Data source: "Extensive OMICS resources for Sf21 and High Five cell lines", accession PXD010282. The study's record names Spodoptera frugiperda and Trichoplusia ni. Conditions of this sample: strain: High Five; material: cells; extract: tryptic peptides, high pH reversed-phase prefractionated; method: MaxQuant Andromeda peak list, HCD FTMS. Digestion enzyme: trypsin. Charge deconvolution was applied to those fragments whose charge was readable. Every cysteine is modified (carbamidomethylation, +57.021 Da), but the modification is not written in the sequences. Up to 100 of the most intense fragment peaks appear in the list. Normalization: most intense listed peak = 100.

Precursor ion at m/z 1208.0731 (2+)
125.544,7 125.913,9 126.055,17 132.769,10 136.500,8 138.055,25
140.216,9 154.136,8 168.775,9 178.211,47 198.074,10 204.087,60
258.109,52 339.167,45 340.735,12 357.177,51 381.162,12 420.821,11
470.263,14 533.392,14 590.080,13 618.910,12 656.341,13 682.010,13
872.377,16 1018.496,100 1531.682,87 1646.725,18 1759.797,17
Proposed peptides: {"EQVLWLDPASEEPCSGEVLEK": 0.90}
Chemical formula: C105H163N25O38S
Calculated monoisotopic mass: 2414.1312 Da
Precursor error: +0.2 ppm
Matched intensity: 55%
Cleavages seen: 7 of 20
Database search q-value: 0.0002
Protein: Cap-specific mRNA (nucleoside-2'-O-)-methyltransferase 1 (LOC113498702, A0A7E5W1W8)
Position in protein: 229-249
Stretches of unproven order: E1-Q2, P8-E12, P13-K21
What each peak is: [(258.109, "b2"), (339.167, "b3-H2O"), (357.177, "b3"), (470.263, "b4"), (656.341, "b5"), (1018.496, "y9"), (1531.682, "y14"), (1646.725, "y15"), (1759.797, "y16")]